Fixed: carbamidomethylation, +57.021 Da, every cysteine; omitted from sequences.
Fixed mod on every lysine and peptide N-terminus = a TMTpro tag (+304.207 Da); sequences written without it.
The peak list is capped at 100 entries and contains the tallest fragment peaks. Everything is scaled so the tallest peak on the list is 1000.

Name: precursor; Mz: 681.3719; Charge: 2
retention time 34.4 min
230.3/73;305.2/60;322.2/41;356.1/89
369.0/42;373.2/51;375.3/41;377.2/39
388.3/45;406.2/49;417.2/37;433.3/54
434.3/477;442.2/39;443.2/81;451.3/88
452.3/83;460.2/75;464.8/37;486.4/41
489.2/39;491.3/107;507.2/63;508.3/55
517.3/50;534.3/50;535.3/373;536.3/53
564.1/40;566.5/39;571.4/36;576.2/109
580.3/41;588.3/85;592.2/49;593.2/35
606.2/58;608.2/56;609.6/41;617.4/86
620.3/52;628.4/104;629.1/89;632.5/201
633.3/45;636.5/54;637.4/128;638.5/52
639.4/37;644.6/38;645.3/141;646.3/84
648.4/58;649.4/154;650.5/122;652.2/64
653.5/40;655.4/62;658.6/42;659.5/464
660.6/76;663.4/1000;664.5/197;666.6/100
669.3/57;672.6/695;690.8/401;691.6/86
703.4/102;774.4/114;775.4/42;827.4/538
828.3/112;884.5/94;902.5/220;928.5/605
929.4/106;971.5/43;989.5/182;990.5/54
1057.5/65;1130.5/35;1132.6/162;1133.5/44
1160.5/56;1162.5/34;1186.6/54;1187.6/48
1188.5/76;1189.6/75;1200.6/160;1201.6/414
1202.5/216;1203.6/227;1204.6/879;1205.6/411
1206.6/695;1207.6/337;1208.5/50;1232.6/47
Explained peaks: y3-NH3 at 356.1, y3 at 373.2, a1 at 406.2, b1 at 434.3, y4-NH3 at 443.2, y4 at 460.2, a2 at 507.2, b2-H2O at 517.3, b2 at 535.3, b2 iso1 at 536.3, y5 at 588.3, b3 at 632.5, b3 iso1 at 633.3, y6 at 659.5, y6 iso1 at 660.6, p-H2O++ at 672.6, b4 at 703.4, b5 at 774.4, b5 iso1 at 775.4, y8 at 827.4, y8 iso1 at 828.3, b6-H2O at 884.5, b6 at 902.5, y9 at 928.5, y9 iso1 at 929.4, b7-H2O at 971.5, b7 at 989.5, b7 iso1 at 990.5
Assignment: ETPAAQSPTR
P(correct): 99%
PTMs: only the fixed ones; Formula: C51[13C]7H97N15[15N]2O20; Calculated monoisotopic mass: 1360.7271 Da; Matched intensity: 37%; Measured neutral mass: 1360.729 Da

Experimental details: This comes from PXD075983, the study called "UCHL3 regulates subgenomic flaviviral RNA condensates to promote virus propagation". Taxon: Homo sapiens. Conditions of this sample: strain: HEK293; material: streptavidin pulldown of cell lysate; extract: biotinylated proteins (BASU proximity labelling, streptavidin enrichment); mixed conditions: ZIKV sfRNA-BoxB or control RNA motif, Zika virus or mock infection. The protease used was trypsin. Acquisition: CID on Q Exactive HF. Fragment tolerance: 0.5 m/z.